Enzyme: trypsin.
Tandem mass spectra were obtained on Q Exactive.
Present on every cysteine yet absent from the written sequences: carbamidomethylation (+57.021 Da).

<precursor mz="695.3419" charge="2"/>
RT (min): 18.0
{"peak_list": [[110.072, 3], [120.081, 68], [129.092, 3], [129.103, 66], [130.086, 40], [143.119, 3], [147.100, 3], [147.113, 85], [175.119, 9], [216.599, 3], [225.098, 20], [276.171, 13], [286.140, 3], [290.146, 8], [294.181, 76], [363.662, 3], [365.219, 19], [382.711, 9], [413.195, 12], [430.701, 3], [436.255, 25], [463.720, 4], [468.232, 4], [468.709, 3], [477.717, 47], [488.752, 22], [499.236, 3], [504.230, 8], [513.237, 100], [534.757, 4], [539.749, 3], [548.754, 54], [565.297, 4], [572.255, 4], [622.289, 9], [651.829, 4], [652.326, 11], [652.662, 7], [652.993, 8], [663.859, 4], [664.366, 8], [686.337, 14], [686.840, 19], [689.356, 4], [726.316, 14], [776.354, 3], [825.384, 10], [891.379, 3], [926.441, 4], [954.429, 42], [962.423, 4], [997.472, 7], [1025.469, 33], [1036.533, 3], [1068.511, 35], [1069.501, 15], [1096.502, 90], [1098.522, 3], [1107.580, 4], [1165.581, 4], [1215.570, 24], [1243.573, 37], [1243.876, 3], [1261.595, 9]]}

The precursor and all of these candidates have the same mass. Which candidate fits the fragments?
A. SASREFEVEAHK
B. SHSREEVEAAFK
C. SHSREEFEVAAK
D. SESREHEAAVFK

Answer: B
Matched b and y ions stand at 4 for A, 22 for B, 10 for C and 10 for D.

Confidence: 99%
Labelled peaks: 147.113: y1; 294.181: y2; 365.219: y3; 436.255: y4; 565.297: y5; 664.366: y6; 1165.581: y10; 651.829: y11(2+); 225.098: b2; 468.232: b4; 726.316: b6; 363.662: b6(2+); 825.384: b7; 413.195: b7(2+); 954.429: b8; 477.717: b8(2+); 1025.469: b9; 513.237: b9(2+); 1096.502: b10; 548.754: b10(2+); 1243.573: b11; 622.289: b11(2+); 129.103: y1-H2O; 130.086: y1-NH3; 276.171: y2-H2O; 468.709: b8-H2O(2+); 504.230: b9-H2O(2+); 539.749: b10-H2O(2+); 997.472: a9; 1068.511: a10; 1215.570: a11; 686.337: precursor-H2O(2+); 110.072: immonium H; 120.081: immonium F; 686.840: precursor-H2O(2+) iso1
Probably mixed in: AVDAAADASGDEAAR (2+, m/z 695.31): 175.119: y1; 286.140: b3; 776.354: y8; 891.379: y9; 962.423: y10